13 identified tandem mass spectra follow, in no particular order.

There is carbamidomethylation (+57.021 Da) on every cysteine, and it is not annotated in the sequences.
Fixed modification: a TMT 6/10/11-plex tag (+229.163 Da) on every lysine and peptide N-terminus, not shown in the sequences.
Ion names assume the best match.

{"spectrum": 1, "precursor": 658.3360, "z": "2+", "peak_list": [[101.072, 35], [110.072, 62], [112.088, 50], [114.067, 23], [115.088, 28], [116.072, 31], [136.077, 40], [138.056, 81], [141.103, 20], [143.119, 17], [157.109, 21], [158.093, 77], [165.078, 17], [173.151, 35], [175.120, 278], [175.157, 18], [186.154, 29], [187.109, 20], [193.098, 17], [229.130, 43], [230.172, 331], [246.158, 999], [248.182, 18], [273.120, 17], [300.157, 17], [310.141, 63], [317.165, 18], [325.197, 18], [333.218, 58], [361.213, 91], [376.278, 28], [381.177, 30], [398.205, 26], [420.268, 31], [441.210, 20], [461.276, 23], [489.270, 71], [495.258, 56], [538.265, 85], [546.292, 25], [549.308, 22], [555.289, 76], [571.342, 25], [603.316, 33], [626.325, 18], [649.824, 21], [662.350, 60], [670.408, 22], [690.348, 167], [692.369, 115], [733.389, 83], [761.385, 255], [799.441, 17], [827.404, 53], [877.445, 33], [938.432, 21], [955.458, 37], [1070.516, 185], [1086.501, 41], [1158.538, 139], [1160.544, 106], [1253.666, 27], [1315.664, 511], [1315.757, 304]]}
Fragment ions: 101.07 imm. Q; 112.09 imm. R-NH3; 157.11 y1-H2O; 158.09 y1-NH3; 175.12 y1; 229.13 y2-NH3; 230.17 tag ion; 246.16 y2; 273.12 int GGSA; 310.14 int PPD; 333.22 a1; 361.21 b1; 381.18 int APPD; 441.21 y4-NH3; 461.28 a2; 489.27 b2; 538.27 y5-NH3; 546.29 b3; 555.29 y5; 603.32 b4; 626.33 y6; 649.82 prec-NH3++; 662.35 a5; 690.35 b5; 733.39 a6; 761.39 b6; 827.40 y9; 938.43 y10-NH3; 955.46 y10; 1070.52 b9; 1315.66 prec
Ranking:
1) MQGGSAPPDAR	high
Modifications: only the fixed ones | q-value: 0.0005 | Precursor neutral mass: 1314.657 Da | Order not fixed by the main ion series: P7-D9

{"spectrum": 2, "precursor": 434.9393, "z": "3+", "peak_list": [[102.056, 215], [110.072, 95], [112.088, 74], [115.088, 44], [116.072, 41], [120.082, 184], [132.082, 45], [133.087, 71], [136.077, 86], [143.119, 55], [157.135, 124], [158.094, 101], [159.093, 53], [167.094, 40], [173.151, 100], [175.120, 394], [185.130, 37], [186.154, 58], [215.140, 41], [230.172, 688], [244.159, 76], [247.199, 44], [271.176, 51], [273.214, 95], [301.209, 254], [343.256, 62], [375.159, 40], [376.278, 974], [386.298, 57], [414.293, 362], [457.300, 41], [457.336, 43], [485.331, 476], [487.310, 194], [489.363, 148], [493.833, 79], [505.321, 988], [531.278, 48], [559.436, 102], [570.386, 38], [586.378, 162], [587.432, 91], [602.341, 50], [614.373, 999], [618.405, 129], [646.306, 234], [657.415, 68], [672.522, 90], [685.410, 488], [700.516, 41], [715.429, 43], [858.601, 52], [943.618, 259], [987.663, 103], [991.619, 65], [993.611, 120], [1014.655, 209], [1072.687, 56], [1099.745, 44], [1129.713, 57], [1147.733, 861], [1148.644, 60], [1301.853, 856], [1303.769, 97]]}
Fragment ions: 102.06 imm. E; 157.14 int LA-CO; 185.13 int LA; 230.17 tag ion; 244.16 y2-H2O++; 273.21 a1; 301.21 b1; 376.28 y1; 386.30 a2; 414.29 b2; 457.34 a3; 485.33 b3; 487.31 y2-H2O; 505.32 y2; 586.38 a4; 614.37 b4; 618.41 y3; 657.42 a5; 685.41 b5
Ranking:
1) ALAEAIEK	high
Modifications: only the fixed ones | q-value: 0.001 | Source protein: Arginine/lysine/ornithine decarboxylase (ldcC, Q0K7L5) | Precursor neutral mass: 1301.796 Da | Order not fixed by the main ion series: none

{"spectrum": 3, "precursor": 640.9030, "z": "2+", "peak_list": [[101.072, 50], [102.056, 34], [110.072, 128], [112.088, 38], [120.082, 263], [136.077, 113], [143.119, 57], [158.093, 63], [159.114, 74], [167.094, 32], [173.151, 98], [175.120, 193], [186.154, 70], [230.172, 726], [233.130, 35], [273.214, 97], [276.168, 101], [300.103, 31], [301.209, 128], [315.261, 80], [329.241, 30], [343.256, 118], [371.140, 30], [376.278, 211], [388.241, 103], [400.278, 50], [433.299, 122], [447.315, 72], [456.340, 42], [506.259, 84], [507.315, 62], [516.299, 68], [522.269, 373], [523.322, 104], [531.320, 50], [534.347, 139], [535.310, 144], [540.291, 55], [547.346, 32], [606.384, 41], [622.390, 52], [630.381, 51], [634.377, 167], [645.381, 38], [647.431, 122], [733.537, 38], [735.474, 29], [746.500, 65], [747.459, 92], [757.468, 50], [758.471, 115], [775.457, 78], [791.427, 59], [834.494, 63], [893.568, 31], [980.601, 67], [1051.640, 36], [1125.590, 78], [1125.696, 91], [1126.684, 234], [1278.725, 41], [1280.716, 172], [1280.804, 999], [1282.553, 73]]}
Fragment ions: 120.08 imm. F; 230.17 tag ion; 273.21 a1; 301.21 b1; 376.28 y1; 388.24 b2; 447.32 y2; 507.32 a3; 534.35 y3; 535.31 b3; 606.38 a4; 634.38 b4; 647.43 y4; 746.50 y5; 747.46 b5; 834.49 b6; 893.57 y6; 980.60 y7; 1280.80 prec
Ranking:
1) ASFVLSAK	high
Modifications: only the fixed ones | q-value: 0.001 | Source protein: DNA topoisomerase 4 subunit B (parE, Q0K8C2) | Precursor neutral mass: 1279.791 Da | Order not fixed by the main ion series: none

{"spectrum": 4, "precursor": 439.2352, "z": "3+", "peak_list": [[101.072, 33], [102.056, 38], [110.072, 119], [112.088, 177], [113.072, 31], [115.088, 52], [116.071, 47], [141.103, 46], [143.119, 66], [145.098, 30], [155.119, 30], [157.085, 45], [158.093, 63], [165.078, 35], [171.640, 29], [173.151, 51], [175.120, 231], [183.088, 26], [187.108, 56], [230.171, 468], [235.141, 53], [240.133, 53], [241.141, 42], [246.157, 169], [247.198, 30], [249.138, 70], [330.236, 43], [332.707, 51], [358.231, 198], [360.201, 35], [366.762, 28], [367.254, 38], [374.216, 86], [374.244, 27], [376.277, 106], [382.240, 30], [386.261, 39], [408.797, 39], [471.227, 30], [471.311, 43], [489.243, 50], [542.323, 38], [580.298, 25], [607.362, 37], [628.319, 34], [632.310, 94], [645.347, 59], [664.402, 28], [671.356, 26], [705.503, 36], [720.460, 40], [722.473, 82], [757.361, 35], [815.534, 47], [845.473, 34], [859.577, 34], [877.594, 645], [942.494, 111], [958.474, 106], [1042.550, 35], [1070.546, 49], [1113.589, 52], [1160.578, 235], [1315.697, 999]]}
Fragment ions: 101.07 imm. Q; 102.06 imm. E; 112.09 imm. R-NH3; 158.09 y1-NH3; 175.12 y1; 230.17 tag ion; 246.16 y2; 330.24 a1; 358.23 b1; 374.22 y3; 489.24 y4; 542.32 b3; 628.32 y5-NH3; 645.35 y5; 671.36 b4; 757.36 y6-NH3; 942.49 b6; 958.47 y8; 1042.55 a7; 1070.55 b7; 1315.70 prec
Ranking:
1) QPSERDQAR	high
Modifications: only the fixed ones | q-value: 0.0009 | Source protein: DUF3300 domain-containing protein (H16_B2076, Q0JZG6) | Precursor neutral mass: 1314.684 Da | Order not fixed by the main ion series: P2-S3

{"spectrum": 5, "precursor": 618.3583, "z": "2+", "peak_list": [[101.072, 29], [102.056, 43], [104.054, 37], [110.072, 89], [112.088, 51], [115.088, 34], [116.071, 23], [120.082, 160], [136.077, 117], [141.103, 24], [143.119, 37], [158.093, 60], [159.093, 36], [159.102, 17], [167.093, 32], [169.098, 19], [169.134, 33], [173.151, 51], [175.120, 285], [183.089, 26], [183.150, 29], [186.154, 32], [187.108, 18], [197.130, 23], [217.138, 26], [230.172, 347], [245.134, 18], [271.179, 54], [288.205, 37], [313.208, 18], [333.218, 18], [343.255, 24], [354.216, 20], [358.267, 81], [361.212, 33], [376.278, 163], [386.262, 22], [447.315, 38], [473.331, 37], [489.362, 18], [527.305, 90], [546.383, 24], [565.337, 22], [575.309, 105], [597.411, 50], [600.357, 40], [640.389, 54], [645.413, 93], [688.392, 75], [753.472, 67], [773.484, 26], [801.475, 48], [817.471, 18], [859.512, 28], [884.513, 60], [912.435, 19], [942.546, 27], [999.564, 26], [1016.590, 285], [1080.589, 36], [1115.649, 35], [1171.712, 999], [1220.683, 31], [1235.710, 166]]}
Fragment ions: 104.05 imm. M; 112.09 imm. R-NH3; 158.09 y1-NH3; 175.12 y1; 230.17 tag ion; 271.18 y2-NH3; 288.21 y2; 333.22 a1; 361.21 b1; 575.31 b3; 597.41 y5-CH4SO; 688.39 b4; 773.48 a5; 801.48 b5; 884.51 b6-CH4SO; 1235.71 prec
Ranking:
1) MVDIIM[+15.9949]IR	fairly high
Modifications: oxidation on M6 | Source protein: Ornithine carbamoyltransferase (argF, Q0K783) | Precursor neutral mass: 1234.702 Da | Order not fixed by the main ion series: V2-D3

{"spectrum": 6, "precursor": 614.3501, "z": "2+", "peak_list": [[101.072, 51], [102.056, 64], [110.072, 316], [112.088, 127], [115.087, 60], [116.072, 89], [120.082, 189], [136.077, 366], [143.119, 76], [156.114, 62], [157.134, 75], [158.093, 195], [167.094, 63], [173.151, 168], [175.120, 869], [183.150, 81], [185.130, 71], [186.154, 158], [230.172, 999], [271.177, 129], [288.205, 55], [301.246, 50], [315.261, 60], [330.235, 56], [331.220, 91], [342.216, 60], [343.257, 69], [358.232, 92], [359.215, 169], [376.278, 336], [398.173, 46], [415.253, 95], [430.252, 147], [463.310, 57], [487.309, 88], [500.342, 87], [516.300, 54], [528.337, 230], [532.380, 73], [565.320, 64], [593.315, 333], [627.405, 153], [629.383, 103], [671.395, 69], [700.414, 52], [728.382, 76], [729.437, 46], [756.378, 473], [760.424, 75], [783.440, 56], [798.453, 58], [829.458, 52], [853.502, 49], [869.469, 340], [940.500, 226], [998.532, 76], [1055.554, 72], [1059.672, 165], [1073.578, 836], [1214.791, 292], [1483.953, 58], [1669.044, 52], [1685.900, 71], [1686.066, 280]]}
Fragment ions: 102.06 imm. E; 112.09 imm. R-NH3; 136.08 imm. Y; 158.09 y1-NH3; 175.12 y1; 230.17 tag ion; 271.18 y2-NH3; 288.21 y2; 331.22 a1; 342.22 y3-NH3; 359.22 b1; 398.17 int AYY; 430.25 b2; 565.32 a3; 593.32 b3; 728.38 a4; 756.38 b4; 798.45 y6; 869.47 b5; 940.50 b6
Ranking:
1) EAYYLALR	high
Modifications: only the fixed ones | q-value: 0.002 | Source protein: LysR family transcriptional regulator (H16_A1020, Q0KCV9) | Precursor neutral mass: 1226.686 Da | Order not fixed by the main ion series: none

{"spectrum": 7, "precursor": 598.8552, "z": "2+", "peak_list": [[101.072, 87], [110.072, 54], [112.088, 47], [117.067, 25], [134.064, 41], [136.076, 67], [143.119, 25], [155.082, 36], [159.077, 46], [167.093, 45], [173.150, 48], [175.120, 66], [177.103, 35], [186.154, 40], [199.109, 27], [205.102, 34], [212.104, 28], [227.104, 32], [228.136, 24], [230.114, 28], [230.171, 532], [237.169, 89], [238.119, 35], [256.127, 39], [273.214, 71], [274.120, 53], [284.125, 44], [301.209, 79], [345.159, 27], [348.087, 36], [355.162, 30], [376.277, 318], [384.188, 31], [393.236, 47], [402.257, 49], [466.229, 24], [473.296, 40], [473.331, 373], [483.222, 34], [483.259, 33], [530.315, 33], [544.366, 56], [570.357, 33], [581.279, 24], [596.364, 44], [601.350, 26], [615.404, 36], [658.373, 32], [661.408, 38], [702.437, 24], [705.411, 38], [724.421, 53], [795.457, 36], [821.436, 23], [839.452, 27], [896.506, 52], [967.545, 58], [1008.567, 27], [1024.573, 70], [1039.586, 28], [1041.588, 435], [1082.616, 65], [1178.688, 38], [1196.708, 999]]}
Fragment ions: 136.08 imm. Y; 230.17 tag ion; 273.21 a1; 301.21 b1; 376.28 y1; 402.26 b2; 473.30 b3; 530.32 b4; 596.36 y3; 601.35 b5; 658.37 b6; 724.42 y5; 795.46 y6; 821.44 b7; 896.51 y7; 1196.71 prec
Ranking:
1) ATAGAGYK	high
Modifications: only the fixed ones | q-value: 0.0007 | Source protein: Glucose-6-phosphate isomerase (pgi, A0AAE5ZDN8) | Precursor neutral mass: 1195.696 Da | Order not fixed by the main ion series: none

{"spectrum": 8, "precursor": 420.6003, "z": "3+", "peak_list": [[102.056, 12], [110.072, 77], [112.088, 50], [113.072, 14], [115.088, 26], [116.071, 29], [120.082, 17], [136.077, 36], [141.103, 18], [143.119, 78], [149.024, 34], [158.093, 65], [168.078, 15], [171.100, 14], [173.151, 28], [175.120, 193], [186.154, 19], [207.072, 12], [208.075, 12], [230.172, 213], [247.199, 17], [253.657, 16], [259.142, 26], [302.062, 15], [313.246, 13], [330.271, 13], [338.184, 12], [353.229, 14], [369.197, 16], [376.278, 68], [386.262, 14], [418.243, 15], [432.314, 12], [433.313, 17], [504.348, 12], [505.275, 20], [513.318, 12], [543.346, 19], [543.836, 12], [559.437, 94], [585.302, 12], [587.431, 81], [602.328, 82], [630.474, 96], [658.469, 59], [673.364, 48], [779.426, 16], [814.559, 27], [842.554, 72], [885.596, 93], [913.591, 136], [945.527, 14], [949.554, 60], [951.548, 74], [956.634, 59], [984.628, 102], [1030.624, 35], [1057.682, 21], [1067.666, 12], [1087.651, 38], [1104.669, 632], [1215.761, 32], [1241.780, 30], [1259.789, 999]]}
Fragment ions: 112.09 imm. R-NH3; 158.09 y1-NH3; 175.12 y1; 230.17 tag ion; 259.14 y2-NH3; 418.24 y4; 505.28 y5; 543.35 b7++; 559.44 a1; 585.30 y6-NH3; 587.43 b1; 602.33 y6; 630.47 a2; 658.47 b2; 673.36 y7; 814.56 a4; 842.55 b4; 885.60 a5; 913.59 b5; 956.63 a6; 984.63 b6; 1067.67 b7-H2O; 1259.79 prec
Ranking:
1) KAPSAATR	fairly high
Modifications: only the fixed ones | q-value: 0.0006 | Source protein: DUF1801 domain-containing protein (H16_B0886, Q0K2U6) | Precursor neutral mass: 1258.779 Da | Order not fixed by the main ion series: none

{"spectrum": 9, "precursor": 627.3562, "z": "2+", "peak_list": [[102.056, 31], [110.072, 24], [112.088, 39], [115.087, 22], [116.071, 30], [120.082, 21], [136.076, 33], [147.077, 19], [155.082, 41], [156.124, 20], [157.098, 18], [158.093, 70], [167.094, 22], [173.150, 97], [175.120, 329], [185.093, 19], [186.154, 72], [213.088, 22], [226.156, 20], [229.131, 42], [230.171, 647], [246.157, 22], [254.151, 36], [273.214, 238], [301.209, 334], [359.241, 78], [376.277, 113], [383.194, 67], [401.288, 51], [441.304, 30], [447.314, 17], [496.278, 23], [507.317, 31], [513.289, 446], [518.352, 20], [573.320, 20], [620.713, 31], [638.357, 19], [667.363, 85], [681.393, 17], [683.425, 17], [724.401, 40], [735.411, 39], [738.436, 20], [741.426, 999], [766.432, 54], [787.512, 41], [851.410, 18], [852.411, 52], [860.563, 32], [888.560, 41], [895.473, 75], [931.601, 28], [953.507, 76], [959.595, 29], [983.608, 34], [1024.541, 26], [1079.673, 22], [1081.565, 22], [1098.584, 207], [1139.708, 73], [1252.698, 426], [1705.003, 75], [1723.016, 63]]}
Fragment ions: 102.06 imm. E; 112.09 imm. R-NH3; 155.08 int PG; 157.10 int GV; 158.09 y1-NH3; 175.12 y1; 185.09 int PD-CO; 213.09 int PD; 229.13 y2-NH3; 230.17 tag ion; 246.16 y2; 254.15 int PGV; 273.21 a1; 301.21 b1; 359.24 y3; 383.19 int PGVE; 496.28 int PGVEL; 513.29 b3; 667.36 b5; 724.40 y7-NH3; 738.44 a6; 741.43 y7; 766.43 b6; 895.47 b7; 953.51 y9
Ranking:
1) APDPGVELAR	high
Modifications: only the fixed ones | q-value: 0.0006 | Source protein: Indole-3-glycerol phosphate synthase (trpC, Q0K6I0) | Precursor neutral mass: 1252.698 Da | Order not fixed by the main ion series: P2-D3, P4-G5

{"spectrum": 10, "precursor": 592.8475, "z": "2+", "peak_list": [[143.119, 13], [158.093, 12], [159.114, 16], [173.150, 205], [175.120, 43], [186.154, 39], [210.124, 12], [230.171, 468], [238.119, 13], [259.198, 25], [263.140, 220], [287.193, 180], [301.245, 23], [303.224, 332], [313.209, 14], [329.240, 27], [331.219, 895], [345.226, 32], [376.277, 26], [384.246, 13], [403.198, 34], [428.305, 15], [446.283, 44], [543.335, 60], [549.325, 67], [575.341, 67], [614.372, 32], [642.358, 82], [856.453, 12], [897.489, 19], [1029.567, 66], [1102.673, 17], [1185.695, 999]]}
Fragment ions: 158.09 y1-NH3; 175.12 y1; 230.17 tag ion; 301.25 a1; 329.24 b1; 345.23 y3; 428.31 b2; 543.34 b3; 614.37 b4; 642.36 y6; 856.45 y8; 897.49 b7
Ranking:
1) VVDAPEGIR	fairly high
Modifications: only the fixed ones | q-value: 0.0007 | Source protein: Imidazole glycerol phosphate synthase subunit HisH (hisH, A0AAE6DHJ5) | Precursor neutral mass: 1183.680 Da | Order not fixed by the main ion series: P5-E6

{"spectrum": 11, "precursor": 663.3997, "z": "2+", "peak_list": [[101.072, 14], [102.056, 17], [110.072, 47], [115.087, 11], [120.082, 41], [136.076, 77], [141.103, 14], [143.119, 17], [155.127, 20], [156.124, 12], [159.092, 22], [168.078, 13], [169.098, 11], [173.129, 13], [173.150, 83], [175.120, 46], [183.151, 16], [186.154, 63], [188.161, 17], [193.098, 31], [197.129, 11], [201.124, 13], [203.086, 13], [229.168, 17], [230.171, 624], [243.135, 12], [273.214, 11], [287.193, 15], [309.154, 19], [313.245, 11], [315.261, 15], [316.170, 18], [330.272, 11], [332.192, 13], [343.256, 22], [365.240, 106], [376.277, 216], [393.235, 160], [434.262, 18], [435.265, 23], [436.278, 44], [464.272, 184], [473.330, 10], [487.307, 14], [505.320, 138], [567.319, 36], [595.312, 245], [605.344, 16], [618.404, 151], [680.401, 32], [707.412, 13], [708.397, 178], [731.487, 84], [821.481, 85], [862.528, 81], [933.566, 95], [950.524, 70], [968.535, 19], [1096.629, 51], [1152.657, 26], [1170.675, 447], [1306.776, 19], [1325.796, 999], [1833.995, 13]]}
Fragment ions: 102.06 imm. E; 136.08 imm. Y; 230.17 tag ion; 316.17 int AMI; 365.24 a1; 376.28 y1; 393.24 b1; 436.28 a2; 464.27 b2; 487.31 y2-H2O; 505.32 y2; 567.32 a3; 595.31 b3; 618.40 y3; 680.40 a4; 708.40 b4; 731.49 y4; 821.48 b5; 862.53 y5; 933.57 y6; 950.52 b6; 1325.80 prec
Ranking:
1) YAMIIEK	high
Modifications: only the fixed ones | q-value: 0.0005 | Source protein: Phosphoenolpyruvate synthase (ppsA, Q0KA33) | Precursor neutral mass: 1324.785 Da | Order not fixed by the main ion series: none

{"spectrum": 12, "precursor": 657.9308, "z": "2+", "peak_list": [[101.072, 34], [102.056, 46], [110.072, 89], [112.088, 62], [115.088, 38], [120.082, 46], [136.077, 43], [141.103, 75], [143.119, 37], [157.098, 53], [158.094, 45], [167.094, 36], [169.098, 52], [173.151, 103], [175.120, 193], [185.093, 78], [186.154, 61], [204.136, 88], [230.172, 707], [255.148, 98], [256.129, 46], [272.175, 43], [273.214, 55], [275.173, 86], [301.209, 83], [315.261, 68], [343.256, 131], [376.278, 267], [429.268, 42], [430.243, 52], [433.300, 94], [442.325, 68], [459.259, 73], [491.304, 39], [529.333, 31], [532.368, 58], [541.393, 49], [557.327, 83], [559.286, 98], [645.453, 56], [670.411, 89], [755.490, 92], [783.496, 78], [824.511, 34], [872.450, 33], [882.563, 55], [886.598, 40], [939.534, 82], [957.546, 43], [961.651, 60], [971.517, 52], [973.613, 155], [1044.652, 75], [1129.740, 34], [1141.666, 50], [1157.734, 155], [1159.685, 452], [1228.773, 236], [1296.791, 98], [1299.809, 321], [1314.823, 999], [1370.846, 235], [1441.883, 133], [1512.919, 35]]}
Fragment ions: 101.07 imm. Q; 230.17 tag ion; 273.21 a1; 301.21 b1; 376.28 y1; 429.27 b2; 433.30 y2; 529.33 a4; 532.37 y3; 557.33 b4; 645.45 y4; 670.41 b5; 783.50 b6; 882.56 b7; 886.60 y7
Ranking:
1) AQGAILVGK	fairly high
Modifications: only the fixed ones | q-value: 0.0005 | Source protein: Amidase (H16_A1882, Q0KAI8) | Precursor neutral mass: 1313.847 Da | Order not fixed by the main ion series: G3-A4

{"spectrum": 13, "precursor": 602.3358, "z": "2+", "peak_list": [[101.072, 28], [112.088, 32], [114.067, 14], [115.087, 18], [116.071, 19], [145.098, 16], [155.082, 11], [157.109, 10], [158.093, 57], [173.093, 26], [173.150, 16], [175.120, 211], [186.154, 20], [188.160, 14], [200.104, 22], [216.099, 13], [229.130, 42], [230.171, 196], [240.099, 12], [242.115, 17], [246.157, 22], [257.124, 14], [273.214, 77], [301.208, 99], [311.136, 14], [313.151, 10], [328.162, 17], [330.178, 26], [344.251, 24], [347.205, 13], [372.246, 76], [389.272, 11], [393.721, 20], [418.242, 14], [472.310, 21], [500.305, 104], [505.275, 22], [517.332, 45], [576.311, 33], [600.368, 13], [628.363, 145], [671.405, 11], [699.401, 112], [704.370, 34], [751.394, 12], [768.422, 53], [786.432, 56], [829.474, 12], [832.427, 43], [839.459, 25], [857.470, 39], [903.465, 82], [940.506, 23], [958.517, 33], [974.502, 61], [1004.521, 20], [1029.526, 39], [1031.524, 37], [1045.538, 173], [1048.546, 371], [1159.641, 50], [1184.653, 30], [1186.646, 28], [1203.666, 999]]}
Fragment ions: 101.07 imm. Q; 112.09 imm. R-NH3; 157.11 y1-H2O; 158.09 y1-NH3; 175.12 y1; 229.13 y2-NH3; 230.17 tag ion; 246.16 y2; 273.21 a1; 301.21 b1; 328.16 int AQQ; 330.18 y3-NH3; 344.25 a2; 347.21 y3; 372.25 b2; 418.24 y4; 472.31 a3; 500.31 b3; 505.28 y5; 576.31 y6; 600.37 a4; 628.36 b4; 671.41 a5; 699.40 b5; 704.37 y7; 768.42 b6-H2O; 786.43 b6; 829.47 a7; 832.43 y8; 839.46 b7-H2O; 857.47 b7; 903.47 y9; 940.51 b8-H2O; 958.52 b8; 1203.67 prec
Ranking:
1) AAQQASATAR	high
Modifications: only the fixed ones | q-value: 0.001 | Source protein: Phasin (phaP1, Q0KBV4) | Precursor neutral mass: 1202.657 Da | Order not fixed by the main ion series: none

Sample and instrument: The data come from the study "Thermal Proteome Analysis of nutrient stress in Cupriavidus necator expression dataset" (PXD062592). The sample comes from Cupriavidus necator H16. The protein sample was treated with trypsin for digestion. For these measurements the instrument was Q Exactive. Fragment m/z values are singly charged equivalents where a charge could be assigned, and as recorded otherwise.